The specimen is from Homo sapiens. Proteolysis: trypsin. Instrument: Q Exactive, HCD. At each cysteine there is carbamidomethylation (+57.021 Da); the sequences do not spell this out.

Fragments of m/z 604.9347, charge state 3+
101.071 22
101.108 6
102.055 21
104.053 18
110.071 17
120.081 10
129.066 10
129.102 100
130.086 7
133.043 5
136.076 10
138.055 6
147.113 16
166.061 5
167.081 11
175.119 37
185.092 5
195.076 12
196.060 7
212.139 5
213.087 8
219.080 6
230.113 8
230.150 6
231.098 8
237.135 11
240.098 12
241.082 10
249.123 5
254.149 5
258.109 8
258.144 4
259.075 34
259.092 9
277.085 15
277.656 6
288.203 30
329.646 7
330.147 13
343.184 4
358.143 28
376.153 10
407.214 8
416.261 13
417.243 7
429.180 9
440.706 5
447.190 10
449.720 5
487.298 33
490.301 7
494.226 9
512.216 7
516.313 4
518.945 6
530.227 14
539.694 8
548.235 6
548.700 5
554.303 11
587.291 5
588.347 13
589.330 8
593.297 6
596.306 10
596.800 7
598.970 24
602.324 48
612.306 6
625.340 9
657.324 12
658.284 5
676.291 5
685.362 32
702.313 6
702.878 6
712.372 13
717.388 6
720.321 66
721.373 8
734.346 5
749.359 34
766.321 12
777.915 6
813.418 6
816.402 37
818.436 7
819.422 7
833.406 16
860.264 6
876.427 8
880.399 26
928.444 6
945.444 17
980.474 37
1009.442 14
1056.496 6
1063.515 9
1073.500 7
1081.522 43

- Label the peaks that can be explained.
  175.119  y1+
288.203  y2+
416.261  y3+
487.298  y4+
602.324  y5+
749.359  y6+
880.399  y7+
440.706  y7++
1009.442  y8+
277.085  b2+
376.153  b3+
447.190  b4+
548.235  b5+
676.291  b6+
685.362  y6-CH4SO+
816.402  y7-CH4SO+
945.444  y8-CH4SO+
1073.500  y9-CH4SO+
213.087  b2-CH4SO+
259.075  b2-H2O+
358.143  b3-H2O+
429.180  b4-H2O+
530.227  b5-H2O+
658.284  b6-H2O+
102.055  a1+
101.071  imm. Q
104.053  imm. M

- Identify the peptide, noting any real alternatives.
  EM(ox)VATQQEMM(ox)DAQLR
Certainty: very strong
Competing matches: nothing close

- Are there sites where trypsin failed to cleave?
  No.